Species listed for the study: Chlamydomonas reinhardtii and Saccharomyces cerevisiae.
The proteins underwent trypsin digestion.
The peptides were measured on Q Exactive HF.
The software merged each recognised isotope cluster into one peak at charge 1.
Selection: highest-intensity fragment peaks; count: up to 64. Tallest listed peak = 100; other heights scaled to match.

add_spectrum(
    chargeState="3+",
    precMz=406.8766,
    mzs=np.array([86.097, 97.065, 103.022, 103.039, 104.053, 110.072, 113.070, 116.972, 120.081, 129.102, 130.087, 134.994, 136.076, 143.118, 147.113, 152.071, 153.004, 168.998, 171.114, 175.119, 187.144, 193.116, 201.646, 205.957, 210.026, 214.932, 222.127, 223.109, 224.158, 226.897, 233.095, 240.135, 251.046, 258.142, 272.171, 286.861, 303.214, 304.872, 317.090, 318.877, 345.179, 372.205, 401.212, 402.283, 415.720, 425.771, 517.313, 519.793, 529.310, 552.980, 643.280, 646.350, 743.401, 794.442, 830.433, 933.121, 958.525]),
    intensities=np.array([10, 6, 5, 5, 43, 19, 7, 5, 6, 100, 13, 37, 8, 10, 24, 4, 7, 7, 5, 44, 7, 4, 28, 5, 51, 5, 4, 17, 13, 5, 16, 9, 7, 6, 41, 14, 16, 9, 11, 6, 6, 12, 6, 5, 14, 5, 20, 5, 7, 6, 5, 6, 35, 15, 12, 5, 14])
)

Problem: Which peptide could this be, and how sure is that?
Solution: MEKSPEDVKR
P(correct): 99%

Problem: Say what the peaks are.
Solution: Imm-M (104.05) | y1 (175.12) | y3++ (201.65) | a2 (233.10) | y2 (303.21) | y6++ (372.21) | y3 (402.28) | y7++ (415.72) | y4 (517.31) | y5 (646.35) | y6 (743.40) | y7 (830.43) | y8 (958.53)

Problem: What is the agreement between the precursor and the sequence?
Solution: We calculate m/z 406.8764, so the error is +0.4 ppm.

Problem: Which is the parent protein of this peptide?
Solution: Translation initiation factor RLI1 (RLI1, Q03195, Saccharomyces cerevisiae), residues 195 to 204.

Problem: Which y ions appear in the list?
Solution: y1, y2, y3, y4, y5, y6, y7 and y8.